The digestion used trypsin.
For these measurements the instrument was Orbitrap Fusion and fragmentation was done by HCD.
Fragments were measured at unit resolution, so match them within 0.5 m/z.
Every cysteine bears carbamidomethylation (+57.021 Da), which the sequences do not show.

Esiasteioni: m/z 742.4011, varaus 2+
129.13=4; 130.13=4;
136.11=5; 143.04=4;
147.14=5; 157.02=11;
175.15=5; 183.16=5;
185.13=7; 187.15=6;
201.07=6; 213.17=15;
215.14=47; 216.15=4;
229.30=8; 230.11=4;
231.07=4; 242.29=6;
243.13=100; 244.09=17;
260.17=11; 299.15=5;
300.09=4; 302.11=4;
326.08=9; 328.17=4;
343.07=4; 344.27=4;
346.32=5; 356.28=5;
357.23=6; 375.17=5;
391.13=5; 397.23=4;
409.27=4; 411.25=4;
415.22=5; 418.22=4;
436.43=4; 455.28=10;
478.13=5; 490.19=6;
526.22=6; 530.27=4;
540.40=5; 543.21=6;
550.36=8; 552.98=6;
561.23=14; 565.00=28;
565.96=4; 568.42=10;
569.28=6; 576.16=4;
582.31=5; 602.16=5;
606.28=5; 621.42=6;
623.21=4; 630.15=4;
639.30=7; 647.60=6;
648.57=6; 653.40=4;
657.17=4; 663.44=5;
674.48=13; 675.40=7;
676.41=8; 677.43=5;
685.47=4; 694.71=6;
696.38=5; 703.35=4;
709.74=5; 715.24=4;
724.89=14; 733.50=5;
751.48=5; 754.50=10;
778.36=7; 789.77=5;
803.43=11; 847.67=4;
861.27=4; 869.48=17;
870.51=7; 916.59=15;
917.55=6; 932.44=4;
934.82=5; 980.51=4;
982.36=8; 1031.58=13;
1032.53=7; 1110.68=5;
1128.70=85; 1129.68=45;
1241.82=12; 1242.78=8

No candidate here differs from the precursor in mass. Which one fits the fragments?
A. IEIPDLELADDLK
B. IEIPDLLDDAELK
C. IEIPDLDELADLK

Answer: A, IEIPDLELADDLK.

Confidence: confident
Peak assignments:
| m/z | ion |
|---|---|
| 243.13 | b2 |
| 1128.70 | y10 |
| 215.14 | a2 |
| 1129.68 | y10 13C |
| 565.00 | y10(2+) |
| 916.59 | y8 |
| 561.23 | y5 |
| 1031.58 | y9 |
| 674.48 | y6 |
| 1241.82 | y11 |
| 803.43 | y7 |
| 260.17 | y2 |
| 568.42 | b5 |
| 1242.78 | y11 13C |
| 550.36 | b5-18 |
| 675.40 | y6 13C |
| 1032.53 | y9 13C |
| 490.19 | y4 |
| 917.55 | y8 13C |
| 242.29 | y2-18 |
| 663.44 | b6-18 |
| 540.40 | a5 |
| 375.17 | y3 |
| 356.28 | b3 |
| 1110.68 | y10-18 |
| 147.14 | y1 |
| 129.13 | y1-18 |